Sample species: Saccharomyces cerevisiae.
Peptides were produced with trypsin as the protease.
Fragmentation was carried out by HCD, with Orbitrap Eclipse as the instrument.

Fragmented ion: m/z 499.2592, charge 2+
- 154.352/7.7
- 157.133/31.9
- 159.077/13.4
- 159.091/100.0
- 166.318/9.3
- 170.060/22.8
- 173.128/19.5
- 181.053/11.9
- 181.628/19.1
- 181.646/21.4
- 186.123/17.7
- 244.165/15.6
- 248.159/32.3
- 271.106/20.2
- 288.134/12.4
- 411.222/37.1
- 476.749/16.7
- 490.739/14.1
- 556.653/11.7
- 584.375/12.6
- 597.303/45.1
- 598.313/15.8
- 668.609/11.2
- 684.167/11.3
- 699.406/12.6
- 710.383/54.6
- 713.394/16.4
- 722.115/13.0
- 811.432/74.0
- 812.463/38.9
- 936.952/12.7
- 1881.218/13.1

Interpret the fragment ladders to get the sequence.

Taking the precursor at m/z 499.2592 with its charge of 2+, we get a neutral mass of 996.504 Da.

From a start of water plus a proton (19.018), the y ions read from the C-terminal end:
y2 248.159: +229.141 = possibly K + T
y3 411.222: +163.063 = Y
y4 597.303: +186.081 = W
y5 710.383: +113.080 = L/I
y6 811.432: +101.049 = T
Delta (MH+ - last y): 186.08 = W

These singly charged ions give only part of the sequence: WTLWY[229.141 Da]. Leu and Ile weigh the same, so both are written L.

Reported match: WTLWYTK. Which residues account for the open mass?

229.141: TK, 229.143 by calculation
The peptide's calculated mass is 996.507 Da.

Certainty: high, 99%
Labelled peaks: y2 +TK (248.159) | y3 +Y (411.222) | y4 +W (597.303) | y5 +L (710.383) | y6 +T (811.432) | b2 +WT (288.134) | p-NH3^2 (490.739) | immonium W (159.091)